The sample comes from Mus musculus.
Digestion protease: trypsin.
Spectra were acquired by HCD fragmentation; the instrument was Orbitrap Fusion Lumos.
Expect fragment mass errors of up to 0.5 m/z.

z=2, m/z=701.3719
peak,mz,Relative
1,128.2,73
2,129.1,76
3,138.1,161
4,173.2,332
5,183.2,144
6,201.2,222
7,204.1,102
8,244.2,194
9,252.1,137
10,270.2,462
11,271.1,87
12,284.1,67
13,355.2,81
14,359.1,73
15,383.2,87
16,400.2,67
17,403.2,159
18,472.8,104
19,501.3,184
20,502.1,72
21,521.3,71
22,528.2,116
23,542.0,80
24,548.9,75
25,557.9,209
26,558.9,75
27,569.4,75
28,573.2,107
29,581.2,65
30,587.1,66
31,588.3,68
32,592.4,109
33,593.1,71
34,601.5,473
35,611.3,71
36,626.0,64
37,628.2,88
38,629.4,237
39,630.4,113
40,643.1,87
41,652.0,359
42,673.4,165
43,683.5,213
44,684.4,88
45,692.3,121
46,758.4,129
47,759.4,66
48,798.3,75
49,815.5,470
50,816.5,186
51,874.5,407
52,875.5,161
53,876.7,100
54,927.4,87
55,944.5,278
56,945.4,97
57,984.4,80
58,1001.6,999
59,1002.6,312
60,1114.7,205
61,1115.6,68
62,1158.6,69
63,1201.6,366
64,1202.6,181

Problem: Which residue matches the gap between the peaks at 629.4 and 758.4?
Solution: The spacing comes out at 129.0. That corresponds to glutamate (E), residue mass 129.0.

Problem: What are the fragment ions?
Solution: y2 +PK (244.2) | y3 +R (400.2) | y5 +TQ (629.4) | y6 +E (758.4) | y7 +G (815.5) | y8 +E (944.5) | y8^2 (472.8) | y9 +G (1001.6) | y9^2 (501.3) | y10 +L (1114.7) | y10^2 (557.9) | y11 +S (1201.6) | y11^2 (601.5) | y12^2 +T (652.0) | b2 +VT (201.2) | b9 (874.5) | b11 +QR (1158.6) | y1-H2O (129.1) | y8-NH3 (927.4) | y10-H2O^2 (548.9) | y11-H2O^2 (592.4) | b2-H2O (183.2) | b3-H2O (270.2) | b6-H2O (569.4) | a2 (173.2) | b4-H2O or y3-NH3 (383.2) | b10-H2O or y9-NH3 (984.4) | precursor-H2O^2 (692.3) | y5 iso1 (630.4) | y6 iso1 (759.4) | y7 iso1 (816.5) | b9 iso1 (875.5) | y8 iso1 (945.4) | y10 iso1 (1115.6) | y11 iso1 (1202.6)

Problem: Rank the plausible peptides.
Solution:
#1 VTSLGEGETQRPK, probability 99%

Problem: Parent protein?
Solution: Interleukin-22 receptor subunit alpha-1 (Il22ra1, Q80XZ4), residues 450 to 462.

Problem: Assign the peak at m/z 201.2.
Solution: The peak at m/z 201.2 is the ion b2, which here means the first 2 residues (VT), charge 1+.

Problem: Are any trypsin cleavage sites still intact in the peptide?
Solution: Missed sites: 0.